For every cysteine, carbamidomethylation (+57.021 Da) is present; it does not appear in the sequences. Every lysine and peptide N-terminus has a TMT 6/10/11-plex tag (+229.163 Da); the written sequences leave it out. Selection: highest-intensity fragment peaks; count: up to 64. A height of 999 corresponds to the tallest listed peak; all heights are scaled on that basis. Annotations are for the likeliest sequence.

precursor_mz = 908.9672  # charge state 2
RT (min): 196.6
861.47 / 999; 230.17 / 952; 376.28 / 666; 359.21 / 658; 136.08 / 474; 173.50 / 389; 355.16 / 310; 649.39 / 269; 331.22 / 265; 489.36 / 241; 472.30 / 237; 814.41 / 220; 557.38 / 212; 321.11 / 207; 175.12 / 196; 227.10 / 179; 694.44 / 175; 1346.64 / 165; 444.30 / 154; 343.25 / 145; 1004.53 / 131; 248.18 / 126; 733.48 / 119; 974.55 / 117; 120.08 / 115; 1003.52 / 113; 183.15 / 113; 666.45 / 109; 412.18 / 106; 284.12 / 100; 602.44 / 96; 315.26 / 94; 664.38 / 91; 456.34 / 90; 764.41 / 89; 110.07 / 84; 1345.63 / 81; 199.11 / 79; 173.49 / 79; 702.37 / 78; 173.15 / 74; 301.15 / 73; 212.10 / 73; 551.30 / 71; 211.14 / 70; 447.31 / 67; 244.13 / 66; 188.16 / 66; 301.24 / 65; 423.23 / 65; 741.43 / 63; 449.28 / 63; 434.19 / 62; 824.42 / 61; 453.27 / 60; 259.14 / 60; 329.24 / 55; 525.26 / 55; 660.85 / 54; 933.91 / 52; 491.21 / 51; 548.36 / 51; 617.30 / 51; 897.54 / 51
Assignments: F immonium at 120.08, Y immonium at 136.08, y1 at 175.12, intact tag at 230.17, y2-NH3 at 259.14, a1 at 331.22, b1 at 359.21, y3 at 423.23, a2 at 444.30, b2 at 472.30, b5 at 741.43, y6 at 814.41, b7 at 1003.52, b7 isotope at 1004.53, y11 at 1345.63
Interpretation: ELPTAFDYVEFTR
Assignment confidence: 0.99
Next best: none close
Modified residues: only the fixed ones; Elemental formula: C82[13C]4H126N17[15N]O25; Calculated mass: 1815.9246 Da; Error: -2.6 ppm; Share of listed intensity explained: 36%; Source protein: Spectrin alpha chain, non-erythrocytic 1 (SPTAN1, A0A0B8RZ36); Residues whose order the peaks leave open: P3-A5, F6-D7, Y8-E10, F11-T12

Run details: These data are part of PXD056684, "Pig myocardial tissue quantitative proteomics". The biological source of the sample is Sus scrofa domesticus. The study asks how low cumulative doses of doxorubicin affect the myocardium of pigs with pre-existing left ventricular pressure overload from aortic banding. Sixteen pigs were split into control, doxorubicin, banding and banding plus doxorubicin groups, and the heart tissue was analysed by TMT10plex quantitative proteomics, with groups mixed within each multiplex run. Sample conditions: strain: Large White; material: myocardial tissue. Digestion of the proteins employed trypsin. Instrument: Orbitrap Fusion (fragmentation by HCD).